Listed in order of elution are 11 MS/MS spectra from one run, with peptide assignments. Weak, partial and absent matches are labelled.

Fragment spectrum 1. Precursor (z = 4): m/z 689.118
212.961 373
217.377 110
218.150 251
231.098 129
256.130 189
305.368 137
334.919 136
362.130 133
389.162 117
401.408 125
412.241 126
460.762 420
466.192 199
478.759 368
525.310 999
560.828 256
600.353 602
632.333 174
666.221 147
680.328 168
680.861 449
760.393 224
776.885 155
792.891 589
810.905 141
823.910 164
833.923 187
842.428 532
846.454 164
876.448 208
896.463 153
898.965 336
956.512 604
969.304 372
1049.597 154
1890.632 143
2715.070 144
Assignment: KRPESKPSSDLETEVLPVQASQAAGK at M+1 60%
Labelled peaks:
412.241 → b7^2+
478.759 → y10^2+
632.333 → y7
760.393 → y8
792.891 → b14^2+
842.428 → b15^2+
898.965 → b16^2+
956.512 → y10

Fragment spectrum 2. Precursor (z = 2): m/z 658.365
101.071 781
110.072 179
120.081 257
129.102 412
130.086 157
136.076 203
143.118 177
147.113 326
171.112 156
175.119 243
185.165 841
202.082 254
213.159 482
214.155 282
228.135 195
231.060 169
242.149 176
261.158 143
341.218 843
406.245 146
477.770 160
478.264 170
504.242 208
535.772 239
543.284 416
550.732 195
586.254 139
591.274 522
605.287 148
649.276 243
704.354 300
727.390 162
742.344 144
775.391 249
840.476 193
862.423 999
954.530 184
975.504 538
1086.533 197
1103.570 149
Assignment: LVQISALSDQNK 99%
Formula: C56H98N16O20
Intensity explained: 69%
Bonds covered: 9 of 11
Protein match: Rho GTPase activating protein 1 (ARHGAP1, A0AAA9SMB1)
Species: Bos taurus
Labelled peaks:
101.071 → imm(Q)
129.102 → y1-18
130.086 → y1-17
147.113 → y1
185.165 → a2
213.159 → b2
214.155 → internal QI-28
228.135 → internal VQ
242.149 → internal QI
261.158 → y2
341.218 → b3
504.242 → y4
543.284 → y10-18^2+
591.274 → y5
704.354 → y6
775.391 → y7
862.423 → y8
975.504 → y9
1086.533 → y10-17
1103.570 → y10

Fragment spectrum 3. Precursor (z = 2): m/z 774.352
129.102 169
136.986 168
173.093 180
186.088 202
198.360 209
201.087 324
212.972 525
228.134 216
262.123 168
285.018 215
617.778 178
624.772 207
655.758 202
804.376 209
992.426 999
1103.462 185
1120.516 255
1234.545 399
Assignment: unidentified

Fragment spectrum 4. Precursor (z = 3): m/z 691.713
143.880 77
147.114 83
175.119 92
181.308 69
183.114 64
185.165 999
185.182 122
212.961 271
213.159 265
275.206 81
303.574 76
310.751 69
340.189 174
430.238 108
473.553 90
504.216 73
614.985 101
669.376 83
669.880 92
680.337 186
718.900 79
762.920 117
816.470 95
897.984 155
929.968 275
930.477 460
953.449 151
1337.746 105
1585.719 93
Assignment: VISTM(ox)SVGVDHLALDEIKK at M+2 85%
Formula: C90H155N23O30S
Intensity explained: 59%
Bonds covered: 6 of 18
Protein match: Glyoxylate reductase/hydroxypyruvate reductase (GRHPR, F1MB84)
Species: Bos taurus
Labelled peaks:
147.114 → y1
185.165 → a2
213.159 → b2
275.206 → y2
669.376 → y12^2+
669.880 → y12^2+ isotope
718.900 → y13^2+
816.470 → y7
897.984 → y17-64^2+
929.968 → y17^2+
930.477 → y17^2+ isotope
1337.746 → y12

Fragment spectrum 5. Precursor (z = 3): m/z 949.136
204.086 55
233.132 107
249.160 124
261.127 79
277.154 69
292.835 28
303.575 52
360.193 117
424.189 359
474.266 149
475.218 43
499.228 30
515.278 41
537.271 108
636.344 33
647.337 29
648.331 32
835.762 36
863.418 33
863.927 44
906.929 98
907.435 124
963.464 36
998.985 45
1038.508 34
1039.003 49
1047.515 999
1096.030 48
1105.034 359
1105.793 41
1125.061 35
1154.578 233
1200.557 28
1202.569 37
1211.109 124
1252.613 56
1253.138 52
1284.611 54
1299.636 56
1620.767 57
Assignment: YIM(ox)IVDPAISSSGPAGTYRPYDEGLR at M+1 90%
Formula: C126H194N32O41S
Intensity explained: 88%
Bonds covered: 10 of 25
Protein match: Lysosomal alpha-glucosidase (GAA, Q9MYM4)
Species: Bos taurus
Labelled peaks:
233.132 → internal IM(ox)-28
249.160 → a2
261.127 → internal IM(ox)
277.154 → b2
360.193 → b3-64
424.189 → b3
474.266 → y4
475.218 → internal M(ox)IVD
537.271 → b4
636.344 → b5
863.418 → y16^2+
863.927 → y16^2+ isotope
906.929 → y17^2+
907.435 → y17^2+ isotope
963.464 → y18^2+
998.985 → y19^2+
1038.508 → b20-17^2+
1039.003 → y20-17^2+
1047.515 → y20^2+
1096.030 → y21-18^2+
1105.034 → y21^2+
1154.578 → y22^2+
1202.569 → y23-17^2+
1211.109 → y23^2+
1252.613 → y10-17
1284.611 → y24^2+
1620.767 → y15-18

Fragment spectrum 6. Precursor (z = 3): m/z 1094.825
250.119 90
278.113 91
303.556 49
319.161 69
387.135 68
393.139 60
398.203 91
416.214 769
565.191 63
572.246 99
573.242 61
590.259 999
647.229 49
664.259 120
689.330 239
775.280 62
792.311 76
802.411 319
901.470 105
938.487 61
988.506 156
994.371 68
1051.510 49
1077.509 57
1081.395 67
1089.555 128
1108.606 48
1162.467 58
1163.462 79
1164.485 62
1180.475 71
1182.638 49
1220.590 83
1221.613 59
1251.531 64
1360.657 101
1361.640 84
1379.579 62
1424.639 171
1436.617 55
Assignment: NYDGDVQSDSVAQGYGSLGM(ox)MTSVLVC(pam)PDGK at M+2 85%; or NYDGDVQSDSVAQGYGSLGMM(ox)TSVLVC(pam)PDGK at M+2 10%
Formula: C136H214N36O52S3
Intensity explained: 90%
Bonds covered: 21 of 30
Protein match: Isocitrate dehydrogenase [NADP] cytoplasmic (IDH1, Q9XSG3)
Species: Bos taurus
Labelled peaks for the first candidate:
250.119 → a2
278.113 → b2
319.161 → y3
387.135 → internal C(pam)PD
393.139 → b3
398.203 → y4-18
416.214 → y4
565.191 → b5
572.246 → y5-18
573.242 → y5-17
590.259 → y5
647.229 → b6-17
664.259 → b6
689.330 → y6
775.280 → b7-17
792.311 → b7
802.411 → y7
901.470 → y8
988.506 → y9
994.371 → b9
1081.395 → b10
1089.555 → y10
1162.467 → b11-18
1163.462 → b11-17
1180.475 → b11
1220.590 → y11
1251.531 → b12
1360.657 → y13-64
1379.579 → b13
1424.639 → y13
1436.617 → b14

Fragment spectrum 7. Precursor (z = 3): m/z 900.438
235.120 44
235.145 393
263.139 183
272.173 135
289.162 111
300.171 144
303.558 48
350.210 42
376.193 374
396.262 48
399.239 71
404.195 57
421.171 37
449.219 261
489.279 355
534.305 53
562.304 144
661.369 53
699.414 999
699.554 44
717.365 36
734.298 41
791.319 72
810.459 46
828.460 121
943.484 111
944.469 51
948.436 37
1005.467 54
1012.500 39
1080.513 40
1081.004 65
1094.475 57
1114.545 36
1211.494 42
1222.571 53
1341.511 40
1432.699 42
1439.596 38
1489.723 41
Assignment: YVWLVYEQEGPLKC(triox)DEPILSNR 90%
Formula: C121H183N29O39S
Intensity explained: 83%
Bonds covered: 14 of 21
Protein match: Phosphatidylethanolamine-binding protein 1 (PEBP1, P13696)
Species: Bos taurus
Labelled peaks:
235.145 → a2
263.139 → b2
272.173 → internal WL-28
289.162 → y2
300.171 → internal WL
350.210 → y6^2+
376.193 → y3
396.262 → internal GPLK
399.239 → internal VWL
421.171 → internal YEQ
449.219 → b3
489.279 → y4
534.305 → a4
562.304 → b4
661.369 → b5
699.414 → y6
734.298 → internal PLKC(triox)DE
828.460 → y7
943.484 → y8
1094.475 → y9
1222.571 → y10
1432.699 → y12
1489.723 → y13

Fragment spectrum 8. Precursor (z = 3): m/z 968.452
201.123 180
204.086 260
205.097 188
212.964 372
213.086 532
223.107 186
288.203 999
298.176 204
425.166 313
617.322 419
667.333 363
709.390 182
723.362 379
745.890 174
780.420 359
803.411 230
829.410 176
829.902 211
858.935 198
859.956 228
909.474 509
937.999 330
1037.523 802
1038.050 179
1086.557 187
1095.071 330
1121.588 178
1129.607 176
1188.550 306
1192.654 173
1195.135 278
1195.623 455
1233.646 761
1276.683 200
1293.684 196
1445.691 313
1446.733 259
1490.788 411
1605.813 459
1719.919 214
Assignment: SYSSIFTSNEEPDPDPVQELTYDLR at M+1 85%
Formula: C127H188N30O48
Intensity explained: 46%
Bonds covered: 9 of 24
Protein match: WD repeat-containing protein 11 (WDR11, A0AAA9TZ92)
Species: Bos taurus
Labelled peaks:
201.123 → internal SI
213.086 → internal PD
223.107 → a2
288.203 → y2
425.166 → b4
617.322 → y10^2+
667.333 → y5
723.362 → y12^2+
780.420 → y6
829.410 → y14^2+
909.474 → y7
1037.523 → y8
1233.646 → y10

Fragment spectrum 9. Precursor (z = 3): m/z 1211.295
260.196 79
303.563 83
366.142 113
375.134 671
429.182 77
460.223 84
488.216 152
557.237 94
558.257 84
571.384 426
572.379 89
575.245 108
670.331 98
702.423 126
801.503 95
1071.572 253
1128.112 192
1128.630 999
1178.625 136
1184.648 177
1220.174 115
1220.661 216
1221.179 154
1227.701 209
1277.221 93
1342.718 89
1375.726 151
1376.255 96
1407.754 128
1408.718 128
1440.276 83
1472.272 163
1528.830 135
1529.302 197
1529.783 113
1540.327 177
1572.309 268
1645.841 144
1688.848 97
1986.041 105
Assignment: MDQLSLEDM(ox)LAILRPSLTNMDVPTEVMPTIIK at M+1 99%
Formula: C157H268N38O51S4
Intensity explained: 76%
Bonds covered: 18 of 31
Protein match: Carboxylic ester hydrolase (CES3, F1MI11)
Species: Bos taurus
Labelled peaks:
260.196 → y2
375.134 → b3
460.223 → a4
488.216 → b4
557.237 → b5-18
558.257 → internal PTEVM
571.384 → y5
575.245 → b5
670.331 → b6-18
702.423 → y6
801.503 → y7
1071.572 → y19^2+
1128.112 → y20^2+
1128.630 → y10
1184.648 → y21^2+
1220.174 → y22^2+
1227.701 → y11
1342.718 → y12
1407.754 → y25^2+
1440.276 → y26-64^2+
1472.272 → y26^2+
1528.830 → y27^2+
1540.327 → y28-64^2+
1572.309 → y28^2+
1645.841 → b14
1688.848 → y15
1986.041 → y18

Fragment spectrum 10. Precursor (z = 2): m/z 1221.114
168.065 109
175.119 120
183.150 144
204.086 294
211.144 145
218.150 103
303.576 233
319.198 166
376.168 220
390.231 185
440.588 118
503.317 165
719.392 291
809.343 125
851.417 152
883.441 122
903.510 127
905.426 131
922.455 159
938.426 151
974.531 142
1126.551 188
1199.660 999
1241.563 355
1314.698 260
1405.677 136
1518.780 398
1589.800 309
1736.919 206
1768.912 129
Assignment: LPMFSQFAGFDPQAALSEIATAK at M+1 99%
Formula: C112H170N26O33S
Intensity explained: 74%
Bonds covered: 12 of 22
Labelled peaks:
183.150 → a2
211.144 → b2
218.150 → y2
319.198 → y3
376.168 → internal PMF
390.231 → y4
503.317 → y5
719.392 → y7
851.417 → b7
903.510 → y9
905.426 → b8-17
922.455 → b8
1126.551 → b10
1199.660 → y12
1241.563 → b11
1314.698 → y13
1518.780 → y15
1589.800 → y16
1736.919 → y17

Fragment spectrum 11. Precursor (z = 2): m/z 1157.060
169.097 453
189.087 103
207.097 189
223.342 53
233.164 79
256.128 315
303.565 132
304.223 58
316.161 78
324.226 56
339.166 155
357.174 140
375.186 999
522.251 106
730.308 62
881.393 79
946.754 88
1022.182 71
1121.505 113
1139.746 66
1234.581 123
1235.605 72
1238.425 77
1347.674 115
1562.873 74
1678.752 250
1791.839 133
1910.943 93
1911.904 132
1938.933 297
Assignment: LFDQFFGEHLLESDLFPAST 90%
Formula: C109H153N23O33
Intensity explained: 72%
Bonds covered: 7 of 19
Protein match: Alpha-crystallin B chain (CRYAB, P02510)
Species: Bos taurus
Labelled peaks:
169.097 → internal PA
189.087 → y2-18
207.097 → y2
233.164 → a2
256.128 → internal PAS
357.174 → y4-18
375.186 → y4
522.251 → y5
1121.505 → b9
1234.581 → b10
1347.674 → b11
1678.752 → b14
1791.839 → b15
1938.933 → b16

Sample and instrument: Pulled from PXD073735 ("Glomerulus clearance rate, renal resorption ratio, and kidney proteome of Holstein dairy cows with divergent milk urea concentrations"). The sample was prepared from Bos taurus. Proteolytic enzyme: trypsin. Note that the instrument was Q Exactive HF.